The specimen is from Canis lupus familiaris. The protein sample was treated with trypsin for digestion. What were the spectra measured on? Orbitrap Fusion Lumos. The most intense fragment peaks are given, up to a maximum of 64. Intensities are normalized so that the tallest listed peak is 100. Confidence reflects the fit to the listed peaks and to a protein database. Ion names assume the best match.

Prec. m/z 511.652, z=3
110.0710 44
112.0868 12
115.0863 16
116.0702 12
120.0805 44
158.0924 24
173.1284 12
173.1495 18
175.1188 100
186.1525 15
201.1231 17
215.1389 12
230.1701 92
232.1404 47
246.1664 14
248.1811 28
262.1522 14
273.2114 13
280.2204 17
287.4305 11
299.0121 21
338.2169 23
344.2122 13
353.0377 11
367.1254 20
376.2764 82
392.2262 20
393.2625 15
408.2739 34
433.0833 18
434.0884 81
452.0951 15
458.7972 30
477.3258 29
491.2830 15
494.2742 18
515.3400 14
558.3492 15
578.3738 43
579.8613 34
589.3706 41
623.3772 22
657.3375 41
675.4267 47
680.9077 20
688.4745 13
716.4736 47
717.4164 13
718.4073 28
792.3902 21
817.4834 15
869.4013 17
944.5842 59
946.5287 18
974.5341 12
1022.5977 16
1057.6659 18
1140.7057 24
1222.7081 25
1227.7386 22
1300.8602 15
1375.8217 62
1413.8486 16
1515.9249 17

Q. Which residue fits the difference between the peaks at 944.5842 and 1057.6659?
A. The distance between the peaks is 113.0817, which fits the residue mass of leucine or isoleucine (L/I), 113.0841.

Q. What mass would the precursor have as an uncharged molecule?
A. Applying (m/z − 1.00728) × 3 yields 1531.934 Da.

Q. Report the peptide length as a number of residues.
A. Its length is 9 residues.

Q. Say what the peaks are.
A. immonium R-NH3 112.0868 | y1-NH3 158.0924 | y1 175.1188 | tag ion 230.1701 | b3++ 408.2739 | b6++ 579.8613 | y5 589.3706 | b7++ 623.3772 | a2 688.4745 | b2 716.4736 | y6 718.4073 | y7 817.4834 | b4 944.5842 | y8 946.5287 | b5 1057.6659 | b6-H2O 1140.7057 | b7-H2O 1227.7386

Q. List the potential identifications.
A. [TMT6plex]-K[TMT6plex]EVEITSLR, probability 99%

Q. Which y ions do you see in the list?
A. y1, y5, y6, y7 and y8.

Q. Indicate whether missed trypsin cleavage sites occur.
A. 1 skipped, after K1.

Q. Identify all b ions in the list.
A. b2, b3, b4, b5, b6 and b7.